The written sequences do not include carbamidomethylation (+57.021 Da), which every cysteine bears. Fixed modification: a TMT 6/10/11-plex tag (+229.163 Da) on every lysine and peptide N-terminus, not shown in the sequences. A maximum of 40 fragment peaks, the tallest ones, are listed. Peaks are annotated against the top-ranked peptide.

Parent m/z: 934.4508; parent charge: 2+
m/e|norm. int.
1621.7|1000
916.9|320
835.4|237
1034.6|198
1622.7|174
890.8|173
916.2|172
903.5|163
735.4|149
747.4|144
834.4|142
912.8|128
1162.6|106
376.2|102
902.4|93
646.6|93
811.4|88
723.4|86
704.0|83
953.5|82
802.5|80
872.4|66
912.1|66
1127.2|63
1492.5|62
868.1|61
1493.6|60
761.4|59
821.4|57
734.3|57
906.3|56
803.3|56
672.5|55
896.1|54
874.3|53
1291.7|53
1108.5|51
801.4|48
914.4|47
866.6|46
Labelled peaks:
ion	m/z
b12	1621.7
b7	1034.6
b12 isotope	1622.7
y7	834.4
b8	1162.6
b5	821.4
b4	734.3
b9	1291.7
Interpretation: VYELSNVQEDSQPM (secure)
PTMs: only the fixed ones | Monoisotopic mass: 1866.8872 Da | Error: -0.1 ppm | Share of listed intensity explained: 37% | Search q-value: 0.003 | Protein's organism: Homo sapiens | Precursor neutral mass: 1866.887 Da | Order taken from the database: V1-L4, N6-V7, D10-Q12, P13-M14

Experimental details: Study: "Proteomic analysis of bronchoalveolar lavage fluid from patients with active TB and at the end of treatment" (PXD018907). In terms of species, the sample is from Homo sapiens. The digesting enzyme was trypsin. Instrument and fragmentation method: Orbitrap Fusion Lumos, CID. The fragment scans are low resolution (about ±0.5 m/z).